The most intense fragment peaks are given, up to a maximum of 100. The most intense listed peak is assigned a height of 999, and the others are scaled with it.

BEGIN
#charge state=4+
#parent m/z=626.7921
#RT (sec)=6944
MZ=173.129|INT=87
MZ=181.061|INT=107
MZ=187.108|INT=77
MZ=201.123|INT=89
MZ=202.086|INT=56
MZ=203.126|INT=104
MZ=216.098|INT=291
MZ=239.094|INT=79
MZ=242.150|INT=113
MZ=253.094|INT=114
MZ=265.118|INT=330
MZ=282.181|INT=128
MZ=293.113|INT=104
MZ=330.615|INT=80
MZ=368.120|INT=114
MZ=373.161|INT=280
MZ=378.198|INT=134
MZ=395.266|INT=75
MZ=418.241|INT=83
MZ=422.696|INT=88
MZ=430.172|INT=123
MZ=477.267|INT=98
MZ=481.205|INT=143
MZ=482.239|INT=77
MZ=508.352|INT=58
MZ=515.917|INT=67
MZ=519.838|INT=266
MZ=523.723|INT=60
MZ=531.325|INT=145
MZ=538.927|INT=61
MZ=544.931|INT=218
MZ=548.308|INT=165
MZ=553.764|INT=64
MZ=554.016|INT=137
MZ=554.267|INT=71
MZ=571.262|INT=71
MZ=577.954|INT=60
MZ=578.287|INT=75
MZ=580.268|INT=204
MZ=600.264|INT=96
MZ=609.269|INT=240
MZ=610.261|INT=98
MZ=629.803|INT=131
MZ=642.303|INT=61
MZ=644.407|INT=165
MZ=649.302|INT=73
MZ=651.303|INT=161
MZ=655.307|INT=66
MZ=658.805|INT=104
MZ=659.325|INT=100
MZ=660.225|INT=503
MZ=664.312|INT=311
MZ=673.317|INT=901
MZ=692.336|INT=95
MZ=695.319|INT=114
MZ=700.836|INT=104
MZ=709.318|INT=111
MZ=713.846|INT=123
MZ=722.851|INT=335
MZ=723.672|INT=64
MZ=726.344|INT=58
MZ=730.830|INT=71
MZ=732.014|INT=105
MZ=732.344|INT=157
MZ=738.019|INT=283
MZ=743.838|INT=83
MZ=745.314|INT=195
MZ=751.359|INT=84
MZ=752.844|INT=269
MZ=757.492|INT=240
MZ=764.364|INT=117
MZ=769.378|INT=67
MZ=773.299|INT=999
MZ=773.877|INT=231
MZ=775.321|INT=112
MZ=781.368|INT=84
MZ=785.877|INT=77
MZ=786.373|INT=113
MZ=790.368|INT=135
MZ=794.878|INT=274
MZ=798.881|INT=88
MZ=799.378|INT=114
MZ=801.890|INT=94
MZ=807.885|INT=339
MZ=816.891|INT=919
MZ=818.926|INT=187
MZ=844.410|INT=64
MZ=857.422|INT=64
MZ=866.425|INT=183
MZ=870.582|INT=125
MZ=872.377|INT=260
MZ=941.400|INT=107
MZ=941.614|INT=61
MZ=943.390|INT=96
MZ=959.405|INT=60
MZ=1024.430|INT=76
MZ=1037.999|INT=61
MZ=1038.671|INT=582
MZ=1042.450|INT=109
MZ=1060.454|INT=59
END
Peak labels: no assignments
Proposed peptide: unknown
Precursor neutral mass: 2503.139 Da

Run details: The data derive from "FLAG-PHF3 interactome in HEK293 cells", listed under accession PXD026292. Sample species: Homo sapiens. Recorded for this sample: strain: HEK293T; material: cells (anti-FLAG immunoprecipitate); time: 48 h after transfection. The proteins were cleaved with trypsin. Fragmentation was carried out by HCD, with Q Exactive as the instrument.